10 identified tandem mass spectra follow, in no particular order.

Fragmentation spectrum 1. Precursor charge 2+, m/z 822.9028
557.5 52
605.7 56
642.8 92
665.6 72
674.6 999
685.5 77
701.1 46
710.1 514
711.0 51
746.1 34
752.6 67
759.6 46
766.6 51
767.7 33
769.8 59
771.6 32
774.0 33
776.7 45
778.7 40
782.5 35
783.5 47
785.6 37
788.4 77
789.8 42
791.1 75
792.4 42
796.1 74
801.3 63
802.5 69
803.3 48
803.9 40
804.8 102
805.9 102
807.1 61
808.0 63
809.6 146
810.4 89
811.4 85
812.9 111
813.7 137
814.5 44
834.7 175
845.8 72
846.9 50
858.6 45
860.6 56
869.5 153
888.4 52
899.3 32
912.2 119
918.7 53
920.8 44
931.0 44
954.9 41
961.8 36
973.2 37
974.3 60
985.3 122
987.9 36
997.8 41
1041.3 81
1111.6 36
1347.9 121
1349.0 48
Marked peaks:
y13^2	674.6
y14^2	710.1
parent-H2O^2	813.7
Possible identities:
1. LLAPSGTM[Oxidation]VTYGGM[Oxidation]SK - high, 90%
PTMs: oxidation on M8 and oxidation on M14; Cleavages seen: 2 of 15; Observed mass: 1643.791 Da; Residues whose order the peaks leave open: P4-K16

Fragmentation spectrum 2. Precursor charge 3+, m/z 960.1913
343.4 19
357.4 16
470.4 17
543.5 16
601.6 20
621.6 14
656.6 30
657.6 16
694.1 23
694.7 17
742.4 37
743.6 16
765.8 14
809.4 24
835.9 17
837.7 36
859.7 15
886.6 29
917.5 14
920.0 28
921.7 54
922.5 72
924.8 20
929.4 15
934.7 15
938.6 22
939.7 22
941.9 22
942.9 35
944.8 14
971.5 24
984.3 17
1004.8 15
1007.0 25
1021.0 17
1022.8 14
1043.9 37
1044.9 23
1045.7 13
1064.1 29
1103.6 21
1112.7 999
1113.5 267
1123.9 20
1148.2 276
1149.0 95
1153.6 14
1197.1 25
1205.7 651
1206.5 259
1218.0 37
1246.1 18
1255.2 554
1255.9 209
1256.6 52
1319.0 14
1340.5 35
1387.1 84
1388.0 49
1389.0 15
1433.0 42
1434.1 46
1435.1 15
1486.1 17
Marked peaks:
y12	1387.1
y12^2	694.1
y18^2	971.5
y19^2	1007.0
b7	656.6
b10	938.6
b7 isotope	657.6
y12 isotope	1388.0
Possible identities:
1. ISGIVDAPNAVATLAVPTAIFDQDVRPK - high, 90%
PTMs: none; Cleavages seen: 4 of 27; Observed mass: 2877.552 Da; Residues whose order the peaks leave open: I1-A7, P8-N9, V11-V16, P17-K28

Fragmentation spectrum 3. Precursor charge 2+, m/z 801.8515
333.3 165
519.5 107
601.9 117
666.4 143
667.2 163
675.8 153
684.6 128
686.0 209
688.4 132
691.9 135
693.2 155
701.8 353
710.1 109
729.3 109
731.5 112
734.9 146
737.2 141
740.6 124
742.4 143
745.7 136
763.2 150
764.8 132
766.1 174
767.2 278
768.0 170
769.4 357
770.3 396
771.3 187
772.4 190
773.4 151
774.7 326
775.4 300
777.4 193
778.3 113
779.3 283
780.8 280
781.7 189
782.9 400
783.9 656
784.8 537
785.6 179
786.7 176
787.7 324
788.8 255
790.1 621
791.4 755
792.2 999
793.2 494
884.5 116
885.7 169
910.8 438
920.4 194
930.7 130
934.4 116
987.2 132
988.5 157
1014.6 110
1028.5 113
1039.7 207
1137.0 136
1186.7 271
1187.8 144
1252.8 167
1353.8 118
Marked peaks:
y3	333.3
y5	519.5
y6	666.4
y8	910.8
y9	1039.7
y10	1186.7
y12^2	701.8
b11-H2O	1252.8
b12-H2O	1353.8
y10 isotope	1187.8
Possible identities:
1. SISEFEDEM[Oxidation]SVTGR - very high, 99%
PTMs: oxidation on M9; Cleavages seen: 7 of 13; Observed mass: 1601.688 Da; Residues whose order the peaks leave open: S1-I2, S3-E4, D7-E8, S10-V11, T12-R14

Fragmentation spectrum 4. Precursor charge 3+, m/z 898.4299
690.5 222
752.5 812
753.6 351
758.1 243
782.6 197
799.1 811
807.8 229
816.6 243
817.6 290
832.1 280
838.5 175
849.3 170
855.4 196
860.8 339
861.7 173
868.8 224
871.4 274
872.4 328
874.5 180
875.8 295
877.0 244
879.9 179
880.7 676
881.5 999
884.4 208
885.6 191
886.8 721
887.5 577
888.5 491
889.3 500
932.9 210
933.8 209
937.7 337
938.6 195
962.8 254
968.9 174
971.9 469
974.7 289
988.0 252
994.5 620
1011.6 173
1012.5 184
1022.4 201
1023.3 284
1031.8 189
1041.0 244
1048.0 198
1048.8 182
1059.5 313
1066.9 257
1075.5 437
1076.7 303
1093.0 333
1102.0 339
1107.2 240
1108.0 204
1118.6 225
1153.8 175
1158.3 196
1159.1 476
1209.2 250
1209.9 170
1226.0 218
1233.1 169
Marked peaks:
y6	752.5
y8	880.7
y9	937.7
y11	1153.8
y16^2	860.8
b8	974.7
b18^2	971.9
y6 isotope	753.6
y9 isotope	938.6
Possible identities:
1. SWPDLDM[Oxidation]LPLGWLTDGGAPYGPYR - high, 90%
PTMs: oxidation on M7; Cleavages seen: 5 of 23; Observed mass: 2692.268 Da; Residues whose order the peaks leave open: S1-L8, P9-L13, T14-D15, G17-A18, P19-R24

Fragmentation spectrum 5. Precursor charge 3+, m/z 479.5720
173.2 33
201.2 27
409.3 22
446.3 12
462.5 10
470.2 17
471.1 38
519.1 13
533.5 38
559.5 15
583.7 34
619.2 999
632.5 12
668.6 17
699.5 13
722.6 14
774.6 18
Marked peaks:
y10^2	583.7
y11^2	619.2
b2	201.2
a2	173.2
Possible identities:
1. TVAEEIGDGDFRK - high, 90%
PTMs: none; Cleavages seen: 2 of 12; Observed mass: 1435.694 Da; Residues whose order the peaks leave open: T1-V2, E4-K13

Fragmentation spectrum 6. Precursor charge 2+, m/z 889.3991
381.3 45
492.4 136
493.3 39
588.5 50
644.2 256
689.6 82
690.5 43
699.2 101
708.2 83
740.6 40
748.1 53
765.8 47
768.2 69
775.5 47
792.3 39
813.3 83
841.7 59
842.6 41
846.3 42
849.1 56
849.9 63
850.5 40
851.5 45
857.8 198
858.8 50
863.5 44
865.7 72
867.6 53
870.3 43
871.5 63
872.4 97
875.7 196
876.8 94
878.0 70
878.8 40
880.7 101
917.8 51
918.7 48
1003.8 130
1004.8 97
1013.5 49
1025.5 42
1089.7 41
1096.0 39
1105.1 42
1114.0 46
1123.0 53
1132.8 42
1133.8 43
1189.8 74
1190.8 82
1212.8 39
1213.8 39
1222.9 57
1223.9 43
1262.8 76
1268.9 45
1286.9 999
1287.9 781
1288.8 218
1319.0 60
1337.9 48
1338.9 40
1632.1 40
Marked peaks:
y4	588.5
y5	689.6
y6	875.7
y7	1003.8
y8	1132.8
y9	1189.8
y10	1286.9
y10^2	644.2
y11^2	708.2
y12^2	765.8
b4	492.4
b7	775.5
b9	1089.7
b10	1190.8
b11	1337.9
b13	1632.1
y6-H2O	857.8
y10-H2O	1268.9
y11-H2O^2	699.2
parent-H2O^2	880.7
b4 isotope	493.3
y5 isotope	690.5
y6 isotope	876.8
y7 isotope	1004.8
y10 isotope	1287.9
b11 isotope	1338.9
Possible identities:
1. FTDQPGEQWTM[Oxidation]FFK - very high, 99%
PTMs: oxidation on M11; Cleavages seen: 11 of 13; From protein: VOC domain-containing protein (SELMODRAFT_229211, D8R2T9); Observed mass: 1776.784 Da; Residues whose order the peaks leave open: F1-T2

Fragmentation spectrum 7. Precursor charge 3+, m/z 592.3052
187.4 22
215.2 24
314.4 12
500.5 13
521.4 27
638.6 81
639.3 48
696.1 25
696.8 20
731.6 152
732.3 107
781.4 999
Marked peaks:
y11^2	638.6
y12^2	696.1
y13^2	731.6
y14^3	521.4
b2	215.2
b3	314.4
b5	500.5
a2	187.4
Possible identities:
1. TLVADPSVHDFFEGLK - high, 90%
PTMs: none; Cleavages seen: 4 of 15; Observed mass: 1773.894 Da; Residues whose order the peaks leave open: T1-L2, P6-K16

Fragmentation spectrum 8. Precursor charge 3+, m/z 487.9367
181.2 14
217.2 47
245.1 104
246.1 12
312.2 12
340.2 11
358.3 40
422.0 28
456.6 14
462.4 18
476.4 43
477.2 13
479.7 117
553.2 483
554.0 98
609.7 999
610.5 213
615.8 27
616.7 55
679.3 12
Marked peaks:
y8^2	422.0
y10^2	553.2
y11^2	609.7
b2	245.1
b3	358.3
a2	217.2
Possible identities:
1. DELFDINAGIVKK - high, 90%
PTMs: none; Cleavages seen: 3 of 12; Observed mass: 1460.788 Da; Residues whose order the peaks leave open: D1-E2, F4-D5, I6-K13

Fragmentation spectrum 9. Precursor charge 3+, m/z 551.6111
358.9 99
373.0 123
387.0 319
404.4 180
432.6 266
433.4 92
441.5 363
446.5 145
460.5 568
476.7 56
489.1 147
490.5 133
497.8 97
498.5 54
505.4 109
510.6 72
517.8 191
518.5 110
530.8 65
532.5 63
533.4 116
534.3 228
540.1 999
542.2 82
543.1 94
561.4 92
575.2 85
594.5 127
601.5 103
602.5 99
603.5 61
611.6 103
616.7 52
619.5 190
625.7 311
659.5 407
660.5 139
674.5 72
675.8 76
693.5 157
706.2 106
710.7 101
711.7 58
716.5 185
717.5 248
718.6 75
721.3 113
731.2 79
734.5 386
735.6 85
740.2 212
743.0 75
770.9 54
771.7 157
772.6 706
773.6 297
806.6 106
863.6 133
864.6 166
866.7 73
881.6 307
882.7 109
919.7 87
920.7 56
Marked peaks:
y3	404.4
y4	505.4
y5	619.5
y6	734.5
y7	881.6
y7^2	441.5
b6	659.5
b7	772.6
b7^2	387.0
b8	919.7
b8^2	460.5
b9^2	517.8
b10^2	575.2
b11^2	625.7
b13^2	740.2
y5-H2O	601.5
y6-H2O	716.5
b13-H2O^2	731.2
b6 isotope	660.5
y6 isotope	735.6
b7 isotope	773.6
y7 isotope	882.7
b8 isotope	920.7
Possible identities:
1. GHFAFVLFDNTTQR - very high, 99%
PTMs: none; Cleavages seen: 7 of 13; Observed mass: 1651.811 Da; Residues whose order the peaks leave open: G1-V6, T12-Q13

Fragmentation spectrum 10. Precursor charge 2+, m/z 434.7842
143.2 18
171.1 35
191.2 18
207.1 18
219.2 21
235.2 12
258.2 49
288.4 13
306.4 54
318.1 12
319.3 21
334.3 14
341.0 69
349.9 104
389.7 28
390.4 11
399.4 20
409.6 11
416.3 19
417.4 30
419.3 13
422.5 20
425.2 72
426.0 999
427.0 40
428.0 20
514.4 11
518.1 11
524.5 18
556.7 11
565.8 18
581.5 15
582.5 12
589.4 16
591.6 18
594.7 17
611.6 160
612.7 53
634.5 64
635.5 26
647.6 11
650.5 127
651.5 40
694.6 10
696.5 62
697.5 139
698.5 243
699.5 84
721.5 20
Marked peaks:
y5	611.6
y5^2	306.4
y6	698.5
y6^2	349.9
b2	171.1
b3	258.2
parent-H2O^2	426.0
y5 isotope	612.7
y6 isotope	699.5
Possible identities:
1. GLSPLLLR - high, 95%
PTMs: none; Cleavages seen: 2 of 7; From protein: Beta-glucuronidase C-terminal domain-containing protein (SELMODRAFT_105931, D8S0W9); Observed mass: 867.554 Da; Residues whose order the peaks leave open: G1-L2, P4-R8

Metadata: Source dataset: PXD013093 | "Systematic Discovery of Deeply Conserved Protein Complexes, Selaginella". The sample was prepared from Selaginella moellendorffii. Cleaved with trypsin. The experiment used Orbitrap Fusion Lumos as its mass spectrometer. Fragments were measured at unit resolution, so match them within 0.5 m/z.